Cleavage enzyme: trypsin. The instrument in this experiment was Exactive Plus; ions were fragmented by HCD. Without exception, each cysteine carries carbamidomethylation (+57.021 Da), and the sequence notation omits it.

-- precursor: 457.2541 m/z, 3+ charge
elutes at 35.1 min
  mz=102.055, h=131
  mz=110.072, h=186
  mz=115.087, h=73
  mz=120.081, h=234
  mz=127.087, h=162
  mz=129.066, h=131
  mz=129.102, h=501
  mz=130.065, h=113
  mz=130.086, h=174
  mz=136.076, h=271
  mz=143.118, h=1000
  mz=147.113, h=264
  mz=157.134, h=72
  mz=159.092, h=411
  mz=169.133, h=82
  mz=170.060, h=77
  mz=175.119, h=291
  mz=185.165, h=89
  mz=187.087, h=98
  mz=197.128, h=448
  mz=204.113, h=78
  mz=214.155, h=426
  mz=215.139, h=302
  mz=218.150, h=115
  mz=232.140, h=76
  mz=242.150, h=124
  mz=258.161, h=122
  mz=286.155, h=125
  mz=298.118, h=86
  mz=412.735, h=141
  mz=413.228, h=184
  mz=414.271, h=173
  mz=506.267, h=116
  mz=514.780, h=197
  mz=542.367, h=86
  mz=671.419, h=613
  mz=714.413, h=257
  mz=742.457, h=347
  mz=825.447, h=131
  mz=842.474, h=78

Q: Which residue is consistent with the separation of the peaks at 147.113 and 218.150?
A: The step is 71.037; alanine (A) has residue mass 71.037 and matches it.

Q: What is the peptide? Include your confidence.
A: EIVWQGDKPVAK
Match confidence: 99%
Also possible: none found

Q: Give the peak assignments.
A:
* 147.113 = y1
* 218.150 = y2
* 414.271 = y4
* 542.367 = y5
* 714.413 = y7
* 842.474 = y8
* 514.780 = y9++
* 129.102 = y1-H2O
* 130.086 = y1-NH3
* 825.447 = y8-NH3
* 412.735 = y8-H2O++
* 413.228 = y8-NH3++
* 506.267 = y9-NH3++
* 102.055 = a1
* 215.139 = a2
* 159.092 = imm W

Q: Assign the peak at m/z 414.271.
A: m/z 414.271 is y4: the last 4 residues (PVAK), charge 1+.

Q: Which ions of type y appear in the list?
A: y1, y2, y4, y5, y7, y8 and y9.